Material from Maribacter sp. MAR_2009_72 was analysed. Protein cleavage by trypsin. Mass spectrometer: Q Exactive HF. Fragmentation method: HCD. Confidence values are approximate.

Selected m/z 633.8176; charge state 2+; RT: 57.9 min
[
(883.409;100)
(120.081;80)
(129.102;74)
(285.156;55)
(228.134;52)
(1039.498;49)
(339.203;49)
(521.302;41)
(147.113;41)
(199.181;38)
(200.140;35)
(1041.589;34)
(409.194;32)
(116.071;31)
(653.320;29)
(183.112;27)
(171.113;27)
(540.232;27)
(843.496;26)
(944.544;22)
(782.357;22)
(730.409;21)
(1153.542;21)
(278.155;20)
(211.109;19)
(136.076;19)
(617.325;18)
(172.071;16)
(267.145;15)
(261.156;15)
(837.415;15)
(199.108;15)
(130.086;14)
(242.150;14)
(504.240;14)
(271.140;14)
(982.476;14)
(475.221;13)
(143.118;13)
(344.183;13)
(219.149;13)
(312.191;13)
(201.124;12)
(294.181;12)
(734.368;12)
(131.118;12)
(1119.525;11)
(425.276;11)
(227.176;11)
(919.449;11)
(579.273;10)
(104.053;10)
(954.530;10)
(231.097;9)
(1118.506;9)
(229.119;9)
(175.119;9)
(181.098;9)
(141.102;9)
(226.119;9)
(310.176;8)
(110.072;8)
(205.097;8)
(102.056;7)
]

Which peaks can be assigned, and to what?
y_7 (883.409), y_1-H2O (129.102), b_3 (285.156), b_2 (228.134), y_9 (1039.498), y_1 (147.113), a_2 (200.140), y_3 (409.194), y_5 (653.320), y_4 (540.232), y_6 (782.357), y_10 (1153.542), y_2 (278.155), b_2-NH3 (211.109), b_3-H2O (267.145), y_1-NH3 (130.086), internal NGV (271.140), y_8 (982.476), internal TELM (475.221), internal TEL (344.183), M immonium (104.053), E immonium (102.056)

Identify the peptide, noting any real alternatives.
1. INGVTELMMMK | high, 99%
Further peaks fit a co-eluting peptide: LIPTLLIQDNK (2+, m/z 634.39): b_2 (227.176), y_2 (261.156), b_4 (425.276), y_4 (504.240), y_5 (617.325), y_6 (730.409), y_7 (843.496), y_8 (944.544), y_9 (1041.589)